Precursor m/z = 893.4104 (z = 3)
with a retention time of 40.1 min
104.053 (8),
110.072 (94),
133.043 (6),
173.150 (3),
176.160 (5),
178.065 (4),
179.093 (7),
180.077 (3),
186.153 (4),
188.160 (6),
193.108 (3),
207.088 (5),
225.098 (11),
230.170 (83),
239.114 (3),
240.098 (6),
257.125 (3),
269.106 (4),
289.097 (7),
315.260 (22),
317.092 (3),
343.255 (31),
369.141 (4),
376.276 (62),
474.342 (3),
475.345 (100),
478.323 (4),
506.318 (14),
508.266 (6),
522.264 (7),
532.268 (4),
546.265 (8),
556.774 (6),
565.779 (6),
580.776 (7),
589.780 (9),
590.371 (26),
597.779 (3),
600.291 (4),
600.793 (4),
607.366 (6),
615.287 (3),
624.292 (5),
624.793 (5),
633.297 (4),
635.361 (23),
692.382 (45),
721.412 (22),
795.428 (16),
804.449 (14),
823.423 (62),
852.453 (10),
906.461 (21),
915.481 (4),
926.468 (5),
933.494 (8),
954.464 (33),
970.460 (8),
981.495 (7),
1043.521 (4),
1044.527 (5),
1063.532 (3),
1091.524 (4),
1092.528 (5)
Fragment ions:
m/z 104.053: imm(M)
m/z 110.072: imm(H)
m/z 133.043: imm(C(cam))
m/z 207.088: int HS-H2O
m/z 225.098: int HS
m/z 230.170: intact tag
m/z 257.125: int QQ
m/z 269.106: int MH
m/z 289.097: int C[Carbamidomethyl]Q
m/z 315.260: a1
m/z 343.255: b1
m/z 376.276: y1
m/z 475.345: y2
m/z 478.323: a2
m/z 506.318: b2
m/z 546.265: b7 2+
m/z 580.776: b8-H2O 2+
m/z 589.780: b8 2+
m/z 590.371: y3
m/z 607.366: a3
m/z 624.292: b9-H2O 2+
m/z 624.793: b9-H2O 2+ isotope
m/z 633.297: b9 2+
m/z 635.361: b3
m/z 692.382: b4
m/z 721.412: y4
m/z 795.428: a5
m/z 804.449: y5-CH4SO
m/z 823.423: b5
m/z 926.468: a6
m/z 933.494: y6-CH4SO
m/z 954.464: b6
m/z 1063.532: a7
m/z 1091.524: b7
m/z 1092.528: b7 isotope
Leading candidate: [TMT6plex]-IYEGMMHSSC[Carbamidomethyl]QQEM[Oxidation]MDVK[TMT6plex] - 50%; or [TMT6plex]-IYEGMM[Oxidation]HSSC[Carbamidomethyl]QQEMMDVK[TMT6plex] - 45%
Protein: Acyl-protein thioesterase 1 (Lypla1, P97823)
Precursor neutral mass: 2677.209 Da

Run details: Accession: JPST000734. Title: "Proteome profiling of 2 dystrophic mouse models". Taxon: Mus musculus. Sample details: strain: C57BL/6 background; material: tibialis anterior muscle; health: mixed: healthy and Duchenne muscular dystrophy models; time: 16 weeks of age; multiplexed genotypes: wild type, mdx, mdx52 (3 mice each); fraction: IEF fraction 62. Proteolysis was carried out with trypsin. MS/MS on Q Exactive, fragmentation by HCD.